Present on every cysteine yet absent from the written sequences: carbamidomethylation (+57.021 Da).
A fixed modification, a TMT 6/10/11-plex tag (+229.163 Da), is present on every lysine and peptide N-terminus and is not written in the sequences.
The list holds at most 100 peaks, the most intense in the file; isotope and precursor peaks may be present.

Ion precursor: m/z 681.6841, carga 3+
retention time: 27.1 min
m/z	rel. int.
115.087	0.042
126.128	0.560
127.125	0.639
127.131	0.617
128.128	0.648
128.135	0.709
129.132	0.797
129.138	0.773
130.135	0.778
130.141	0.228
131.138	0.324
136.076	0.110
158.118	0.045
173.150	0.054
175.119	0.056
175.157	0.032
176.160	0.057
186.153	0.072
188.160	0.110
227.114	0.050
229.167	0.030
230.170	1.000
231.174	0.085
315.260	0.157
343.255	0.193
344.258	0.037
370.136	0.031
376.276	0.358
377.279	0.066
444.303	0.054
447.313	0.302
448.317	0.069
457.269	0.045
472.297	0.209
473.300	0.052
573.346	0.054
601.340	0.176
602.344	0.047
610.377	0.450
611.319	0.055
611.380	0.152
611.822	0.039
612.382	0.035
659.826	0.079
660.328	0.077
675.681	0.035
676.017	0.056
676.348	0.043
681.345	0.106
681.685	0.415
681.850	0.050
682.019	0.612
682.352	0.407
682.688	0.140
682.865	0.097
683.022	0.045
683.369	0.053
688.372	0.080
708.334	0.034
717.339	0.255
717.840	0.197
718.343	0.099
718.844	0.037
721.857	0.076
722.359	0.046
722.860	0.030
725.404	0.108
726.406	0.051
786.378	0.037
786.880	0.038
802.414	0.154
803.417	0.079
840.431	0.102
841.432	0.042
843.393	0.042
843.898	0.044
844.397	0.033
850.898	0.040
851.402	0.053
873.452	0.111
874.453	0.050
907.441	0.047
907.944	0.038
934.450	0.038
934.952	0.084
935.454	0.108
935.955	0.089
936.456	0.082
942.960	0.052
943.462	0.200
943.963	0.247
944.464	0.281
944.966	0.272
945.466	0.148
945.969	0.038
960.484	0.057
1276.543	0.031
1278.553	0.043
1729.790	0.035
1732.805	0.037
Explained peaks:
376.276 → y1 +K
447.313 → y2 +A
610.377 → y3 +Y
725.404 → y4 +D
840.431 → y5 +D
721.857 → y11^2
786.378 → y12^2 +E
850.898 → y13^2 +E
343.255 → b1 +L
472.297 → b2 +E
601.340 → b3 +E
688.372 → b4 +S
802.414 → b5 +N
873.452 → b6 +A
960.484 → b7 +S
659.826 → b10^2 +SRD
717.339 → b11^2 +D
943.462 → b7-NH3
708.334 → b11-H2O^2
315.260 → a1
444.303 → a2
573.346 → a3
675.681 → precursor-H2O^3
681.685 → precursor^3
136.076 → imm. Y
230.170 → intact tag
126.128 → reporter ion
127.125 → reporter ion
127.131 → reporter ion
128.128 → reporter ion
128.135 → reporter ion
129.132 → reporter ion
129.138 → reporter ion
130.135 → reporter ion
130.141 → reporter ion
131.138 → reporter ion
231.174 → intact tag iso1
344.258 → b1 iso1
377.279 → y1 iso1
448.317 → y2 iso1
473.300 → b2 iso1
602.344 → b3 iso1
611.380 → y3 iso1
612.382 → y3 iso2
660.328 → b10^2 iso1
676.017 → precursor-H2O^3 iso1
676.348 → precursor-H2O^3 iso2
682.019 → precursor^3 iso1
682.352 → precursor^3 iso2
682.688 → precursor^3 iso3
717.840 → b11^2 iso1
718.343 → b11^2 iso2
718.844 → b11^2 iso3
722.359 → y11^2 iso1
722.860 → y11^2 iso2
726.406 → y4 iso1
786.880 → y12^2 iso1
803.417 → b5 iso1
841.432 → y5 iso1
851.402 → y13^2 iso1
874.453 → b6 iso1
Rank 1: LEESNASSRDDYAK
Match confidence: 99%
Chemical formula: C80[13C]8H141N21[15N]2O32
Precursor mass error: -0.8 ppm
Matched intensity: 83%
Backbone bonds with an ion: 12 of 13
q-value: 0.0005
Taxon: Mus musculus
Residues whose order the peaks leave open: S8-R9

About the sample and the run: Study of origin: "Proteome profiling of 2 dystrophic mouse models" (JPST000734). Sampled organism(s): Mus musculus. Recorded for this sample: strain: C57BL/6 background; material: tibialis anterior muscle; health: mixed: healthy and Duchenne muscular dystrophy models; time: 16 weeks of age; multiplexed genotypes: wild type, mdx, mdx52 (3 mice each); fraction: IEF fraction 34. Cleavage enzyme: trypsin. Acquired on Q Exactive with HCD.